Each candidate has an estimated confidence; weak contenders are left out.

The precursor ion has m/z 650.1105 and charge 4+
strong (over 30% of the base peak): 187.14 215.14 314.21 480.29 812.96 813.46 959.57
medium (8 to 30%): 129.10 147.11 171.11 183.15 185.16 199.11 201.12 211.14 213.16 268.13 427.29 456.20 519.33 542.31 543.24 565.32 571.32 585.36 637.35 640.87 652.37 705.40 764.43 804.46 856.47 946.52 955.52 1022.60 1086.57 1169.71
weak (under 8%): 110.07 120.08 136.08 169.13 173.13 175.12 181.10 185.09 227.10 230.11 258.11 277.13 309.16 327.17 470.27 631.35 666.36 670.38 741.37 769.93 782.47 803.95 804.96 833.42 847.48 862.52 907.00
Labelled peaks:
120.08,F immonium
129.10,y1-H2O
147.11,y1
171.11,internal-PT-CO
173.13,internal-LS-CO
181.10,internal-PT-H2O
183.15,internal-PL-CO
185.09,internal-SP
185.16,internal-LV-CO
187.14,a2
199.11,internal-PT
201.12,internal-LS
211.14,internal-PL
213.16,internal-LV
215.14,b2
227.10,internal-EP
230.11,internal-TQ
258.11,internal-QE
309.16,internal-PTQ-H2O
314.21,b3
327.17,internal-PTQ
427.29,b4
480.29,y9 2+
519.33,y4
542.31,y15 3+
571.32,y16 3+
585.36,y11 2+
637.35,y18 3+
640.87,y12-H2O 2+
670.38,b7-H2O
764.43,y14 2+
803.95,y15-H2O 2+
812.96,y15 2+
813.46,y15 2+ M+1
856.47,y16 2+
862.52,y8
907.00,y17 2+
946.52,y18-H2O 2+
955.52,y18 2+
959.57,y9
1169.71,y11
Top candidate: TLVLSSSPTSPTQEPLPGGKTPFKK
How sure: 0.99
Could also be: none
Error: +0.6 ppm
Intensity explained: 81%
Cleavages seen: 13 of 24
Measured neutral mass: 2596.413 Da

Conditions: The sample: run type: standard. For these spectra the fragmentation method was HCD. These are synthetic peptides, not a digest.